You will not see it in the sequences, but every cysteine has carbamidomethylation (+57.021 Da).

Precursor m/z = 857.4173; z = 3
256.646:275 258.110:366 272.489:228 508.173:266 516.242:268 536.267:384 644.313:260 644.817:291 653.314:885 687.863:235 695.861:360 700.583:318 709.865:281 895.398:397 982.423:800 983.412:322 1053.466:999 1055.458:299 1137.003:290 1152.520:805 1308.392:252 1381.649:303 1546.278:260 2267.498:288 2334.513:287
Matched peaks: 536.27 (y5), 895.40 (y8 +NNM), 982.42 (y9 +S), 1053.47 (y10 +A), 1152.52 (y11 +V), 653.31 (b12^2), 709.87 (b13^2 +I), 258.11 (b3-H2O), 644.31 (b12-H2O^2), 644.82 (b12-NH3^2)
Best candidate: SSTTNKEQVSKDIVASNNMSNTSK
Match probability: 90%
PTMs: none
Elemental formula: C102H176N32O43S
Precursor mass error: +0.4 ppm
Matched intensity: 56%
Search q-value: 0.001
Precursor neutral mass: 2569.230 Da

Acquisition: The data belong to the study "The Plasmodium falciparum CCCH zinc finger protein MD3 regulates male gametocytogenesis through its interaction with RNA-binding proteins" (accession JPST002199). The study asks how the CCCH zinc finger protein MD3 controls male gametocyte development in Plasmodium falciparum. Proximity labelling (BioID) of MD3 in gametocytes, followed by mass spectrometry of the biotinylated proteins, was used to map its interaction network. Experimental condition: organism: Plasmodium falciparum. Digest: trypsin. Dissociation method: HCD.